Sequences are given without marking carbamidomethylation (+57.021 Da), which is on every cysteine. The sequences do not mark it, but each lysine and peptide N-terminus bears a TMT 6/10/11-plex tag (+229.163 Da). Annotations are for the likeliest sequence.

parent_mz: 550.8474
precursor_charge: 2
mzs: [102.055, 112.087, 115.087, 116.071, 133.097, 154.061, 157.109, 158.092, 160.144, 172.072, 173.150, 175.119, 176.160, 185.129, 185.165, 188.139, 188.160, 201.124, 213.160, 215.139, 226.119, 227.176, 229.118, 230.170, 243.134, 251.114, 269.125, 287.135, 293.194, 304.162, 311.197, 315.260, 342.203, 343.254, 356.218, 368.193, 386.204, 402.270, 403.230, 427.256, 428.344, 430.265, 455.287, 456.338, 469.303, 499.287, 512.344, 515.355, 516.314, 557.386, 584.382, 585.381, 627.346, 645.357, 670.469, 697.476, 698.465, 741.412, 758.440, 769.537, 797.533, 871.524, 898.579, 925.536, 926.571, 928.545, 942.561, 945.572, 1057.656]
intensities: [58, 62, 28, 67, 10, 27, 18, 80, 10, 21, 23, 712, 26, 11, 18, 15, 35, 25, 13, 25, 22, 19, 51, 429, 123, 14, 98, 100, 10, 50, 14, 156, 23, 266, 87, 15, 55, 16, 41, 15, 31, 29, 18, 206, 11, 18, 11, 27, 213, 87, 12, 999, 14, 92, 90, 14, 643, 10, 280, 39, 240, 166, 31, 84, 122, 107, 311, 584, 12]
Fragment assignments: y(1) +R 175.119, y(2) +E 304.162, y(3) +V 403.230, y(4) +I 516.314, y(5) +E 645.357, y(6) +L 758.440, b(1) +L 343.254, b(2) +L 456.338, b(3) +E 585.381, b(4) +I 698.465, b(5) +V 797.533, b(6) +E 926.571, y(1)-H2O 157.109, y(1)-NH3 158.092, y(2)-NH3 287.135, y(3)-NH3 386.204, y(4)-NH3 499.287, y(5)-H2O 627.346, y(6)-NH3 741.412, a(1) 315.260, a(2) 428.344, a(3) 557.386, a(4) 670.469, a(5) 769.537, a(6) 898.579, int IV-CO 185.165, int VE-CO 201.124, int IV 213.160, int LE-CO 215.139, int VE 229.118, int LE 243.134, int EIV 342.203, int LEI 356.218, int LEIV 455.287, Imm-E 102.055, Imm-R-NH3 112.087, cleaved tag 230.170
ID: LLEIVER
P(correct): 0.99
Modified residues: only the fixed ones | Formula: C47[13C]4H90N11[15N]O14 | Theoretical neutral mass: 1099.6804 Da | Error: -0.1 ppm | Intensity explained: 75% | Bond coverage: 6 of 6 | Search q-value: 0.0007 | Taxon: Homo sapiens | Residues the ladder does not order: none

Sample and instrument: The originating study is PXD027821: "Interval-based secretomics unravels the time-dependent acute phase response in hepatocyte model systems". The sample material stems from Homo sapiens. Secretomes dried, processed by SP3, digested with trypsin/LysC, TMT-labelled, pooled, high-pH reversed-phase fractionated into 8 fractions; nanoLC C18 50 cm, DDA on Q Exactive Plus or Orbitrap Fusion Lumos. Recorded for this sample: material: secretome (cell culture supernatant). Proteins were cut into peptides with trypsin.